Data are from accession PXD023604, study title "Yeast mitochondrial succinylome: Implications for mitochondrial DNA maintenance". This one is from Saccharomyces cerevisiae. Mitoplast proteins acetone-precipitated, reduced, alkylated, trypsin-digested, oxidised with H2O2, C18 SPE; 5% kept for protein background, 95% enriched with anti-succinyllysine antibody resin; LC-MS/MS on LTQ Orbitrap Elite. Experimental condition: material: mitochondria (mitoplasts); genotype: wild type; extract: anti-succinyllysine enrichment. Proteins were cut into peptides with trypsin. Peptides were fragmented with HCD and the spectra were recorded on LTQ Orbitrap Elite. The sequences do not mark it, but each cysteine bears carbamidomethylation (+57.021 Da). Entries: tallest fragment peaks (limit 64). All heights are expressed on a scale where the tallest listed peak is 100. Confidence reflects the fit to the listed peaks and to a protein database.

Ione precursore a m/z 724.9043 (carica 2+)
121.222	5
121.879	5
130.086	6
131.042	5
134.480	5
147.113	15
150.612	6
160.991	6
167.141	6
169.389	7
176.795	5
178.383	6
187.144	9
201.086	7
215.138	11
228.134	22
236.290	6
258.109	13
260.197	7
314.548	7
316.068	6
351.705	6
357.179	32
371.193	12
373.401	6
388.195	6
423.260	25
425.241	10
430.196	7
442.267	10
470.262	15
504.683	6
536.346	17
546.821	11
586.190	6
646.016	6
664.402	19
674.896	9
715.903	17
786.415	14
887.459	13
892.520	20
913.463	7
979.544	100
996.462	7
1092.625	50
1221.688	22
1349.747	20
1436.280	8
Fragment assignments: 147.11 (y1 +K); 260.20 (y2 +L); 423.26 (y3 +Y); 536.35 (y4 +I); 664.40 (y5 +Q); 892.52 (y6 +K(succ)); 979.54 (y7 +S); 1092.63 (y8 +I); 546.82 (y8 2+); 1221.69 (y9 +E); 1349.75 (y11 +GA); 228.13 (b3 +VGA); 357.18 (b4 +E); 470.26 (b5 +I); 913.46 (b8 +SK(succ)Q); 130.09 (y1-NH3); 442.27 (a5); 715.90 (parent-H2O 2+); 201.09 (int(AE)); 258.11 (int(GAE)); 371.19 (int(GAEI))
Potential peptides:
- VGAEISK(succ)QIYLK 99%
Mods: succinylation on K7
Molecular formula: C66H109N15O21
Matched intensity: 69%
Bond coverage: 10 of 11
Protein match: ATP synthase subunit g, mitochondrial (ATP20, Q12233)
Position in protein: 29-40
Species: Saccharomyces cerevisiae